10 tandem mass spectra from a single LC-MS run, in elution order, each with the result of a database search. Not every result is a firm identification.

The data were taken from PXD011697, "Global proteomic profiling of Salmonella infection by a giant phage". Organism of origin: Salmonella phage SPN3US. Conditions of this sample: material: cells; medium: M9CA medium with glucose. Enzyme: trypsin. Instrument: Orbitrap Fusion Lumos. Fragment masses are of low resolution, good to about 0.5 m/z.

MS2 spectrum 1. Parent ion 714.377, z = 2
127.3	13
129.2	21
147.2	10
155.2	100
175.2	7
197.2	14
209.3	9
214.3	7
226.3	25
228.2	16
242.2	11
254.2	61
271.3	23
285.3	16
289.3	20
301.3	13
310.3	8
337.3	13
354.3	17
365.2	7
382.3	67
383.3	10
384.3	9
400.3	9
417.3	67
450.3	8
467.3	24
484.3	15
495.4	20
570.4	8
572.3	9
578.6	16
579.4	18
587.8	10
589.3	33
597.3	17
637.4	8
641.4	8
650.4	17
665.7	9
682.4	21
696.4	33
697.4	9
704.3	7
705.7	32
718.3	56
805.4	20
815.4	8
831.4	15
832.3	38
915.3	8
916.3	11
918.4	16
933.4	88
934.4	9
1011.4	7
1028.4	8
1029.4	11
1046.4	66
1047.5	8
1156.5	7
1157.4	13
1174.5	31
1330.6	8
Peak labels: 147.2 = y1 +K, 289.3 = y3 +AA, 718.3 = y8, 831.4 = y9 +I, 637.4 = y13^2, 155.2 = b2 +(+26.02)-GA, 242.2 = b3 +S, 484.3 = b5 +QN, 597.3 = b6 +I, 129.2 = y1-H2O, 271.3 = y3-H2O, 467.3 = b5-NH3, 579.4 = b6-H2O, 127.3 = a2, 214.3 = a3, 682.4 = a7, 705.7 = precursor-H2O^2
Best hit: (+26.02)-GASQNIIPSSTGAAK
Match confidence: 75%

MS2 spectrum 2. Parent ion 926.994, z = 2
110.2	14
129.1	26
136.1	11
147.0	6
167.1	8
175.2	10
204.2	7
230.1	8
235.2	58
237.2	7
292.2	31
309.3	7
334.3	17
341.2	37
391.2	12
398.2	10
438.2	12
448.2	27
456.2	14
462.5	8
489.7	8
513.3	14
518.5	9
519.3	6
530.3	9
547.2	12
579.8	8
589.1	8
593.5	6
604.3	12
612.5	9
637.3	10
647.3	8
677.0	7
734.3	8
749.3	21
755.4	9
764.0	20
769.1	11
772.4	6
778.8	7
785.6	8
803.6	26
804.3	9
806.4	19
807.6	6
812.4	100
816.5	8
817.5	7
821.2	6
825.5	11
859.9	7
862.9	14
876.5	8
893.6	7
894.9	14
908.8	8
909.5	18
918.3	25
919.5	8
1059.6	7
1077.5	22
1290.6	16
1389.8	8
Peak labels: 147.0 = y1 +K, 204.2 = y2 +G, 341.2 = y3 +H, 456.2 = y4 +D, 749.3 = y6 +H(+57.02)V, 806.4 = y7 +G, 1077.5 = y10 +GTI, 589.1 = y11^2 +V, 1290.6 = y12 +N, 1389.8 = y13 +V, 764.0 = y14^2 +H, 812.4 = y15^2 +P, 876.5 = y16^2 +K, 230.1 = b2 +TK, 825.5 = b15^2, 129.1 = y1-H2O, 438.2 = y4-H2O, 1059.6 = y10-H2O, 530.3 = y10-H2O^2, 579.8 = y11-H2O^2, 803.6 = y15-H2O^2, 309.3 = b3-H2O, 110.2 = immonium H, 807.6 = y7 M+1
Best hit: TKPHVNVGTIGH(+57.02)VDHGK
Match confidence: 50%
Lower-ranked matches: TKPHVNVGTIGHVDH(+57.02)GK (prob. 15%); TKPHVNVGTIGHVD(+57.02)HGK (prob. 5%)

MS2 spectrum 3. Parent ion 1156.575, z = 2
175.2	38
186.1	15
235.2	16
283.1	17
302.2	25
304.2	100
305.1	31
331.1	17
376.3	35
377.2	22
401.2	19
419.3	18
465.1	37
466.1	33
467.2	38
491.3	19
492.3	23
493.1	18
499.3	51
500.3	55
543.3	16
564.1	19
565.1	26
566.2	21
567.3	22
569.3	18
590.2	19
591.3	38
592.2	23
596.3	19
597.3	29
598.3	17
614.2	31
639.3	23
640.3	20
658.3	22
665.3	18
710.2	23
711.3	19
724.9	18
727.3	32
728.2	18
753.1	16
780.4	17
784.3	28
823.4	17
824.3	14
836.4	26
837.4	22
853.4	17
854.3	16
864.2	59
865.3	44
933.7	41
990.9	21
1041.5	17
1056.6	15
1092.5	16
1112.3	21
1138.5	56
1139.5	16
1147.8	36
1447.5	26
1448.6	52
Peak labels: 175.2 = y1 +R, 419.3 = y3 +DE, 823.4 = y6 +YLK, 1448.6 = y13, 724.9 = y13^2, 1056.6 = y19^2, 543.3 = b5, 614.2 = b6 +A, 727.3 = b7 +L, 864.2 = b8 +H, 401.2 = y3-H2O, 596.3 = b6-H2O, 597.3 = b6-NH3, 710.2 = b7-NH3, 836.4 = a8, 304.2 = y2 or a3, 1147.8 = precursor-H2O^2, 728.2 = b7 M+1
Best hit: AEMNPALHPGQ(+0.98)SAAIYLKDER
Match confidence: 85%
Modified residues: deamidation on Q11

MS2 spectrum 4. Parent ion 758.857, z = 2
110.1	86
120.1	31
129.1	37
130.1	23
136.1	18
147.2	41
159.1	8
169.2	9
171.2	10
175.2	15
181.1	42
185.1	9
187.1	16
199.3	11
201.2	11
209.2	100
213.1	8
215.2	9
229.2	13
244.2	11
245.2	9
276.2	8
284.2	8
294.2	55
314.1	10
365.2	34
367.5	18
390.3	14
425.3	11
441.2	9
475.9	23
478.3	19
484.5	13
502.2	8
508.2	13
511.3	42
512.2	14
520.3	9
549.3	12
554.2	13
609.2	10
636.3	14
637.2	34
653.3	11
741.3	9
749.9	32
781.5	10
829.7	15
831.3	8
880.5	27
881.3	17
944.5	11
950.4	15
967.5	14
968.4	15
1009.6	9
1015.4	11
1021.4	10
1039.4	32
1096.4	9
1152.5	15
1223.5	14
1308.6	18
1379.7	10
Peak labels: 147.2 = y1 +K, 294.2 = y2 +F, 365.2 = y3 +A, 478.3 = y4 +L, 549.3 = y5 +A, 636.3 = y6 +S, 880.5 = y8 +PF, 1009.6 = y9 +E, 1308.6 = y12 +SDD(-18.01), 1379.7 = y13 +A, 209.2 = b2 +HA, 508.2 = b5 +SDD(-18.01), 637.2 = b6 +E, 968.4 = b9 +PFS, 1039.4 = b10 +A, 520.3 = b10^2, 1152.5 = b11 +L, 1223.5 = b12 +A, 129.1 = y1-H2O, 276.2 = y2-H2O, 950.4 = b9-H2O, 1021.4 = b10-H2O, 181.1 = a2, 609.2 = a6, 749.9 = precursor-H2O^2, 120.1 = immonium F
Best hit: HASDD(-18.01)EPFSALAFK
Match confidence: 40%
Lower-ranked matches: HASD(-18.01)DEPFSALAFK (prob. 35%); HAS(-18.01)DDEPFSALAFK (prob. 10%)

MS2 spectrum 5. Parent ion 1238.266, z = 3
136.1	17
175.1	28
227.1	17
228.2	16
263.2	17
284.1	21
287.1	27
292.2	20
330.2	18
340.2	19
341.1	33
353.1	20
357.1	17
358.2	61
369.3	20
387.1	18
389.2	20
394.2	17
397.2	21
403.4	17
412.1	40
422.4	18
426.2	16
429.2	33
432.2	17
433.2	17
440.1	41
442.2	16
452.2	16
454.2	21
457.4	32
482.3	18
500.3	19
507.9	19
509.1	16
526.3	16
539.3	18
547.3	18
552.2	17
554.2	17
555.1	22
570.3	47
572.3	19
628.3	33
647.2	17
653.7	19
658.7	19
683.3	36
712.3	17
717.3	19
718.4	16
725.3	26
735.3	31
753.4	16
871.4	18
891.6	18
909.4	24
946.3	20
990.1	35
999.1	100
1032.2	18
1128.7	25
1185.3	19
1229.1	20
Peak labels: 433.2 = y4, 570.3 = y5 +H, 683.3 = y6 +I, 999.1 = y18^2, 1185.3 = y21^2 +WGE, 287.1 = b3 +N(+0.98)GN, 358.2 = b4 +A, 457.4 = b5 +V, 572.3 = b6 +D, 735.3 = b7 +Y, 990.1 = y18-H2O^2, 340.2 = b4-H2O, 341.1 = b4-NH3, 554.2 = b6-H2O, 717.3 = b7-H2O, 946.3 = b9-H2O, 330.2 = a4, 429.2 = a5, 136.1 = immonium Y
Best hit: N(+0.98)GNAVDYQTGPIIWGEPGTNGQHAFYQLIHQGTK
Match confidence: 70%
Lower-ranked matches: NGN(+0.98)AVDYQTGPIIWGEPGTNGQHAFYQLIHQGTK (prob. 15%)

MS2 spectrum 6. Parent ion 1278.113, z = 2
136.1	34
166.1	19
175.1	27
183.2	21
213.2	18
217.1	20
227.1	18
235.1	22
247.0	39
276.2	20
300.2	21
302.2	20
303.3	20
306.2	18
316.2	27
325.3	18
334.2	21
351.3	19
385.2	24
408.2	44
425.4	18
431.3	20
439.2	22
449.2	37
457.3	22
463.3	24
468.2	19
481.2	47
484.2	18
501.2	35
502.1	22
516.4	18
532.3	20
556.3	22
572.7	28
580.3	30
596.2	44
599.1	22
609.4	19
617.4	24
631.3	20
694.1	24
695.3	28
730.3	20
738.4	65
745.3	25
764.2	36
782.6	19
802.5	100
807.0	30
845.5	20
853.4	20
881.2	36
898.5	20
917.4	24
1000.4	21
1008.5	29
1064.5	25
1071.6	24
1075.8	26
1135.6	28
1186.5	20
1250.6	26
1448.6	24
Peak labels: 175.1 = y1 +R, 276.2 = y2 +T, 501.2 = y4 +PQ, 745.3 = y6 +PM(+15.99), 802.5 = y7 +G, 917.4 = y8 +D, 1064.5 = y9 +F, 1135.6 = y10 +A, 1250.6 = y11 +D, 1448.6 = y13 +VV, 481.2 = b4, 580.3 = b5 +V, 695.3 = b6 +D, 881.2 = b8 +SV, 484.2 = y4-NH3, 631.3 = y5-NH3, 300.2 = b3-H2O, 764.2 = b7-H2O, 853.4 = a8
Best hit: VMSM(+31.99)VDSVLLVVDAFDGPM(+15.99)PQTR
Match confidence: 70%
Lower-ranked matches: VM(+31.99)SMVDSVLLVVDAFDGPM(+15.99)PQTR (prob. 15%)

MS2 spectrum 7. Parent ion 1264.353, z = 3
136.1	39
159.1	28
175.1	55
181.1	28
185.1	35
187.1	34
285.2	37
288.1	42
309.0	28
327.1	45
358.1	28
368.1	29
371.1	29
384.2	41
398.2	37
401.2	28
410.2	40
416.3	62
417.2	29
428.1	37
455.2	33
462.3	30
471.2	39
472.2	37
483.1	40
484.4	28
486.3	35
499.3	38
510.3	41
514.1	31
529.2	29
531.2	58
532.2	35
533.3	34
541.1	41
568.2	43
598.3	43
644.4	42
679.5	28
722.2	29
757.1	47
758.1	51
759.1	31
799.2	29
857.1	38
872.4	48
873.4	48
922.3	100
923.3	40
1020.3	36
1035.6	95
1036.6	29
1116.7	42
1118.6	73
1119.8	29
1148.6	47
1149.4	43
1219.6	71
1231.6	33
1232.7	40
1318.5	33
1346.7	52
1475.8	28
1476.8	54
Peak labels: 175.1 = y1 +R, 288.1 = y2 +L, 416.3 = y3 +Q, 531.2 = y4 +D, 644.4 = y5 +I, 872.4 = y7 +DL, 1035.6 = y8 +Y, 1148.6 = y9 +L, 1219.6 = y10 +A, 1318.5 = y11 +V, 185.1 = b2 +AL, 568.2 = b5 +LNR, 510.3 = b9^2, 1118.6 = b10 +V, 1231.6 = b11 +L, 1346.7 = b12 +D, 1475.8 = b13 +E, 398.2 = y3-H2O, 136.1 = immonium Y, 1036.6 = y8 M+1, 1119.8 = b10 M+1, 1149.4 = y9 M+1
Best hit: ALLNRPQLLVLDEPTQGVDVN(+0.98)GQVALYDLIDQLR via the M+1 peak
Match confidence: 75%

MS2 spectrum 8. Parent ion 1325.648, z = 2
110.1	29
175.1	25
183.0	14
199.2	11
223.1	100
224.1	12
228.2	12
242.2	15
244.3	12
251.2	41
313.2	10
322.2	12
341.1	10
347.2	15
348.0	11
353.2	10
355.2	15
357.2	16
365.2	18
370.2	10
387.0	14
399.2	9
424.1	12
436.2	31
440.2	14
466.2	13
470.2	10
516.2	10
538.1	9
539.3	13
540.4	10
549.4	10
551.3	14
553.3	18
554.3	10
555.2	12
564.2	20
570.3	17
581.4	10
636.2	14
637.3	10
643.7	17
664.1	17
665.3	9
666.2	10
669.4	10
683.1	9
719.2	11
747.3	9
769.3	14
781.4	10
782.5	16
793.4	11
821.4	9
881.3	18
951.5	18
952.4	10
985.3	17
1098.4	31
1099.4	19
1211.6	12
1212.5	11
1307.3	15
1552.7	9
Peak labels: 175.1 = y1 +R, 322.2 = y2 +F, 665.3 = y5 +LDS(+27.99), 881.3 = y7 +SE, 952.4 = y8 +A, 1099.4 = y9 +F, 1212.5 = y10 +I, 664.1 = y11^2 +N, 1552.7 = y13 +LL, 251.2 = b2 +HI, 365.2 = b3 +N, 466.2 = b4 +T, 769.3 = b7 +TSD, 985.3 = b9 +SE, 1098.4 = b10 +I, 1211.6 = b11 +L, 347.2 = b3-H2O, 636.2 = b6-H2O, 223.1 = a2, 539.3 = a5
Best hit: HINTTSDSEILLNIFASELDS(+27.99)FR
Match confidence: 50%
Lower-ranked matches: HINTTSDSEILLNIFAS(+27.99)ELDSFR (prob. 35%)

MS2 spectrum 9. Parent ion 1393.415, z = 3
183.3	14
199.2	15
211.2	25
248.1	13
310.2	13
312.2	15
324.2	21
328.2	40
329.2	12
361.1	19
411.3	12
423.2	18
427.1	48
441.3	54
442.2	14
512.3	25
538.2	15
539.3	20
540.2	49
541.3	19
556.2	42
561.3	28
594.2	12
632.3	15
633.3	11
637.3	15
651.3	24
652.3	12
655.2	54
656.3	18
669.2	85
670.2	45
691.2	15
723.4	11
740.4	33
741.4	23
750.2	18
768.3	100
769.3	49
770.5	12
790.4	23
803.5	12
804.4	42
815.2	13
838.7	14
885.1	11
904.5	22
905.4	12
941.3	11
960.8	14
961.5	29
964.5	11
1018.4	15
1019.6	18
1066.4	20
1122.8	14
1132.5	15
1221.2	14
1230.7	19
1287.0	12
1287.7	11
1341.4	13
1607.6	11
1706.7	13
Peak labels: none made
Best hit: no confident match

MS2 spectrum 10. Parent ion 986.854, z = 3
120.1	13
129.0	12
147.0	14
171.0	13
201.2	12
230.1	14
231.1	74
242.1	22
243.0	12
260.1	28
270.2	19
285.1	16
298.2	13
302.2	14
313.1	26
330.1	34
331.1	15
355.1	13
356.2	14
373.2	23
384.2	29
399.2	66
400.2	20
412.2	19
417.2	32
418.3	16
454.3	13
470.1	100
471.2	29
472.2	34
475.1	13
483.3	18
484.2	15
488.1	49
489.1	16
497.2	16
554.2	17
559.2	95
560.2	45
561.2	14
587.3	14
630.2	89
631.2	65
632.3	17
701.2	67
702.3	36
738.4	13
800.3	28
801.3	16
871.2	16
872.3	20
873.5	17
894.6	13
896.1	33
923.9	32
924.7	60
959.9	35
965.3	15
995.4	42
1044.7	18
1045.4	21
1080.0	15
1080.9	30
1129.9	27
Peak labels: 147.0 = y1 +K, 260.1 = y2 +L, 373.2 = y3 +I, 472.2 = y4 +V, 587.3 = y5 +D, 923.9 = y17^2, 959.9 = y18^2 +A, 995.4 = y19^2 +A, 1044.7 = y20^2 +V, 1080.0 = y21^2 +A, 231.1 = b2 +(+26.02)-FG, 330.1 = b3 +V, 417.2 = b4 +S, 488.1 = b5 +A, 559.2 = b6 +A, 630.2 = b7 +A, 701.2 = b8 +A, 800.3 = b9 +V, 129.0 = y1-H2O, 242.1 = y2-H2O, 356.2 = y3-NH3, 454.3 = y4-H2O, 470.1 = b5-H2O, 302.2 = a3, 120.1 = immonium F, 471.2 = b5-H2O M+1, 489.1 = b5 M+1, 560.2 = b6 M+1, 702.3 = b8 M+1, 801.3 = b9 M+1
Best hit: (+26.02)-FGVSAAAAVAVAAGPAEAAEEKTEFDVILK
Match confidence: 90%
Modified residues: an acetaldehyde adduct on the N-terminus